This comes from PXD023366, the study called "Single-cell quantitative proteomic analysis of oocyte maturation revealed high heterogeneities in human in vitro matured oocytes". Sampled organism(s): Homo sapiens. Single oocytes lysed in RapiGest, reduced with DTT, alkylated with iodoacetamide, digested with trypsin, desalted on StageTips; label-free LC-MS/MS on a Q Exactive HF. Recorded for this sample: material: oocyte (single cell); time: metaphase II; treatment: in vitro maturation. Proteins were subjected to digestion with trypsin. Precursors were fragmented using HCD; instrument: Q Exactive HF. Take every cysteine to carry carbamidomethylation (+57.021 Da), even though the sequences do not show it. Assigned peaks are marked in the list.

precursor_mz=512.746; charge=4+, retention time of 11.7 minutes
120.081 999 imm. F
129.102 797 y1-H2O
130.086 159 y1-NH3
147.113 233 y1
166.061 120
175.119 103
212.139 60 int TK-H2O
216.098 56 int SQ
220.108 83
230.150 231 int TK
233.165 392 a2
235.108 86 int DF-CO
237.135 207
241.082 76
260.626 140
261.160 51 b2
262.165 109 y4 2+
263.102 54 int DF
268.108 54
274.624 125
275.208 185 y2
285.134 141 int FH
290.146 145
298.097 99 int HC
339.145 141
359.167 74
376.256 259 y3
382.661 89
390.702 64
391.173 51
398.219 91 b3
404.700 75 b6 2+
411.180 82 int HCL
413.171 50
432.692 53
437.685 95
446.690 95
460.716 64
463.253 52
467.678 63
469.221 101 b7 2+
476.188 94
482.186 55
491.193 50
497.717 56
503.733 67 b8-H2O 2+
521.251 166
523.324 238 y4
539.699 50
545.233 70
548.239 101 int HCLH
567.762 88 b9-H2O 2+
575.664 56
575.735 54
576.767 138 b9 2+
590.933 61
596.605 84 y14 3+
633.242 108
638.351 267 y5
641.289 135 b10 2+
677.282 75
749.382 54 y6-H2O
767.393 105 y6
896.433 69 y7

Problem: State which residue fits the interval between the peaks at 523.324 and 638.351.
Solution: The distance between the peaks is 115.027, which fits the residue mass of aspartate (D), 115.027.

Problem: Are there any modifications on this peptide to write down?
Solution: No.

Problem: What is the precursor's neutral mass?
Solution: Multiplying (m/z − 1.00728) by 4 gives a neutral mass of 2046.955 Da.

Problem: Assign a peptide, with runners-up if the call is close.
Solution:
#1 LFHCLHESQEEDFTKK (0.99)

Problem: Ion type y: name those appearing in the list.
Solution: y1, y2, y3, y4, y5, y6, y7 and y14.

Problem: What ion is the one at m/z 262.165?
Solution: What appears at m/z 262.165 is y4 2+, namely the last 4 residues (FTKK), charge 2+.

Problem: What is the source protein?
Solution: NACHT, LRR and PYD domains-containing protein 13 (NLRP13, Q86W25), residues 638 to 653.